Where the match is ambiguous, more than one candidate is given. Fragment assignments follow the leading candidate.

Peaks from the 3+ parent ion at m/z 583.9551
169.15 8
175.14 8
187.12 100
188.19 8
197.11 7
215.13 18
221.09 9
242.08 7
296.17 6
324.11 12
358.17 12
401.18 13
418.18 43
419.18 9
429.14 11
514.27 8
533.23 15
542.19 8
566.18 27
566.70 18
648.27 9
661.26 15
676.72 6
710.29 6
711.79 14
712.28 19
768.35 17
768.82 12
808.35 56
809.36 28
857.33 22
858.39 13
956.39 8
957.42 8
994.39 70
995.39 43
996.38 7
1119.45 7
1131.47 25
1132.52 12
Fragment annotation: y1 +R = 175.14, y3 +WG = 418.18, y4 +D = 533.23, y5 +Q = 661.26, y6 +F = 808.35, y7 +W = 994.39, y8 +H = 1131.47, y8++ = 566.18, y9++ +Y = 648.27, y10++ +G = 676.72, y11++ +A = 712.28, y12++ +I = 768.35, b2 +TI = 215.13, y3-NH3 = 401.18, b2-H2O = 197.11, a2 = 187.12, y3 isotope = 419.18, y6 isotope = 809.36, y7 isotope = 995.39, y8 isotope = 1132.52
Top candidate: TIIAGYHWFQDWGR - almost certain
PTMs: none | Elemental formula: C84H112N22O20 | Monoisotopic mass: 1748.8423 Da | Precursor mass error: +0.7 ppm | Bond coverage: 11 of 13 | From protein: Glycogen debranching enzyme, putative (Tery_2589, Q111N8) | Species: Trichodesmium erythraeum | Precursor neutral mass: 1748.843 Da

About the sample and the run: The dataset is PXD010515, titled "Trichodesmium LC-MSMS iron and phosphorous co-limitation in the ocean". Sample species: Trichodesmium erythraeum IMS101. Sample details: strain: IMS101. Protease for the digest: trypsin. Data acquired on Orbitrap Fusion. Fragment m/z values are accurate only to about 0.5.